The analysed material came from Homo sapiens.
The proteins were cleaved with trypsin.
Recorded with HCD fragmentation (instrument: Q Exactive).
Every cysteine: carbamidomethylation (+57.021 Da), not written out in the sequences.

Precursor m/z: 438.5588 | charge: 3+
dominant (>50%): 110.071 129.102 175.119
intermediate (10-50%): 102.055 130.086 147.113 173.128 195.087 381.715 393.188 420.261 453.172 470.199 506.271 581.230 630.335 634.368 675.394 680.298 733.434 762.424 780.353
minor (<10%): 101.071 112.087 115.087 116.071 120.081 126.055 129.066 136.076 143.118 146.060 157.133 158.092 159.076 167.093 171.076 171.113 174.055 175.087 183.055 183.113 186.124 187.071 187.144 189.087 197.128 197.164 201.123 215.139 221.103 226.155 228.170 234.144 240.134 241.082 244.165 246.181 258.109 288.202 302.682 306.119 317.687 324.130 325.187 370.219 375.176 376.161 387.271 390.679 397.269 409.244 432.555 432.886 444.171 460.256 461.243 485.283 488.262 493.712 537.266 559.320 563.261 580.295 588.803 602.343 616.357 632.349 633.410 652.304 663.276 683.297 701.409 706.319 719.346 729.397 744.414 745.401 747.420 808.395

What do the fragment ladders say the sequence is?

In neutral form, the 3+ precursor at m/z 438.5588 has a mass of 1312.655 Da.

y series, C-terminal residue first, counted from water plus a proton (19.018):
y1 175.119: +156.101 = R
y? 393.188: +218.069 = a gap that may be A + M(+15.99), or M + S (this step gives no order)
y? 506.271: +113.083 = L/I
y? 634.368: +128.097 = K
y? 733.434: +99.066 = V
What remains between the final y ion and the whole peptide (MH+)? 580.23 = an unassigned stretch

Start at 1.007 (a proton) and follow the b series from the N-terminus:
b2 195.087: +194.080 = a gap that may be G + H (this step gives no order)
b3 324.130: +129.043 = E
b4 453.172: +129.042 = E
b5 581.230: +128.058 = Q
b6 680.298: +99.068 = V
b7 808.395: +128.097 = K
From the last b ion to the whole peptide (MH+ - H2O): 487.26 = an unassigned stretch

Result: (194.080 Da)EEQVKL(218.069 Da)R, incomplete where a mass is shown. Any L could be I.

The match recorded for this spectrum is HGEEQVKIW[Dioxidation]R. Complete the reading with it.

Gap 194.080 -> HG (194.080)
Gap 218.069 -> W[Dioxidation] (218.069)
Its calculated mass is 1312.652 Da, and the precursor gives 1312.655.

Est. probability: 0.90
Annotated peaks:
175.12: y1+
393.19: y2+
506.27: y3+
634.37: y4+
317.69: y4++
733.43: y5+
588.80: y9++
195.09: b2+
324.13: b3+
453.17: b4+
581.23: b5+
680.30: b6+
808.40: b7+
461.24: b8++
158.09: y1-NH3+
375.18: y2-H2O+
376.16: y2-NH3+
488.26: y3-H2O+
616.36: y4-H2O+
580.30: y9-NH3++
306.12: b3-H2O+
663.28: b6-NH3+
167.09: a2+
652.30: a6+
432.56: prec-H2O+++
432.89: prec-NH3+++
159.08: int. GE-CO
187.07: int. GE
228.17: int. VK
258.11: int. EQ
444.17: int. GEEQ
460.26: int. KIW[Dioxidation]
559.32: int. VKIW[Dioxidation]
101.07: immonium Q
102.06: immonium E
110.07: immonium H
112.09: immonium R-NH3